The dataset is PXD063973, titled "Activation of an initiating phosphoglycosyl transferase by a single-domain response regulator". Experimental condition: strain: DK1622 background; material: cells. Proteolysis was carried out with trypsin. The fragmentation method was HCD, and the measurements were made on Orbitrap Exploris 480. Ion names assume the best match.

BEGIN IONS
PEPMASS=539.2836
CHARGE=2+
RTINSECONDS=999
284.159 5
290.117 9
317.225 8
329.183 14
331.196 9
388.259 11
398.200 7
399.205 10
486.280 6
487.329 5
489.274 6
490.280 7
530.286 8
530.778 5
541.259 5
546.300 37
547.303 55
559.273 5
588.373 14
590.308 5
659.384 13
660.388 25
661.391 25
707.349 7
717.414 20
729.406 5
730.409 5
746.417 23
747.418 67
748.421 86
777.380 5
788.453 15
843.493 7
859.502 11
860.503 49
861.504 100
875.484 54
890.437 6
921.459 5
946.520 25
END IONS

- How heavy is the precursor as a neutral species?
  1076.553 Da, calculated as (m/z − 1.00728) × 2.

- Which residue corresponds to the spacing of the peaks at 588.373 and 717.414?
  The spacing comes out at 129.041. That corresponds to glutamate (E), residue mass 129.043.

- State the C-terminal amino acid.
  Lysine, i.e. K.

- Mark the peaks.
  487.329: y(5), 588.373: y(6), 717.414: y(7), 875.484: y(9), 946.520: y(10), 530.286: parent-H2O 2+, 530.778: parent-NH3 2+

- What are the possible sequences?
  MATGETGIIGK
Confidence: secure
Looks chimeric with: SQLSLGTAAAR, 2+, precursor 537.80. Ions: 329.183: b(3), 546.300: y(6), 659.384: y(7), 746.417: y(8), 859.502: y(9)